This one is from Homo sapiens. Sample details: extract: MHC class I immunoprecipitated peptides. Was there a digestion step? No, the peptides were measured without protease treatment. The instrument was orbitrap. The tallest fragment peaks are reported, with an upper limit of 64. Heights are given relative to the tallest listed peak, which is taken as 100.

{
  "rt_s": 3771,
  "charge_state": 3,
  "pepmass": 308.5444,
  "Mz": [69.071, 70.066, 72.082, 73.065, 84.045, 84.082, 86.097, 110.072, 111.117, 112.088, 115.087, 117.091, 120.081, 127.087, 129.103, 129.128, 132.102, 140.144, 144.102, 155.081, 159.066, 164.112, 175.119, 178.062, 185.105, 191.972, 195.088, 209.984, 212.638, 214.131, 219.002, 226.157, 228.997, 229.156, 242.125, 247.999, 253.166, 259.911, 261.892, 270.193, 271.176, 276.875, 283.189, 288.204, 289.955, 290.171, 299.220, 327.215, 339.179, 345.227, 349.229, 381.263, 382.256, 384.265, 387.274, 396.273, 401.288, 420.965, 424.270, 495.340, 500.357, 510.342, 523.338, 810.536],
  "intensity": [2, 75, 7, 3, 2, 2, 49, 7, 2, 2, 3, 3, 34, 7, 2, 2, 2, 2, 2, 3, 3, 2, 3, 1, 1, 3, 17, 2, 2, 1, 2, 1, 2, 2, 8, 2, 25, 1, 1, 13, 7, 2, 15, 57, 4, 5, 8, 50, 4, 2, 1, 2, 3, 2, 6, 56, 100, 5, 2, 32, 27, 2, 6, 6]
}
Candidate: LRGPVLRL (0.99)
Organism: Homo sapiens; Stretches of unproven order: none
Interpreted peaks: 401.288 = y3, 70.066 = P immonium, 288.204 = y2, 396.273 = a4, 327.215 = b3, 86.097 = L/I immonium, 495.340 = a5, 500.357 = y4, 253.166 = b2-NH3, 270.193 = b2, 299.220 = a3, 127.087 = b2-NH3++, 271.176 = y2-NH3, 72.082 = V immonium, 810.536 = y7, 523.338 = b5, 155.081 = internal GP, 424.270 = b4, 384.265 = y3-NH3, 132.102 = y1, 112.088 = R-NH3 immonium, 164.112 = b3++, 212.638 = b4++, 214.131 = internal RG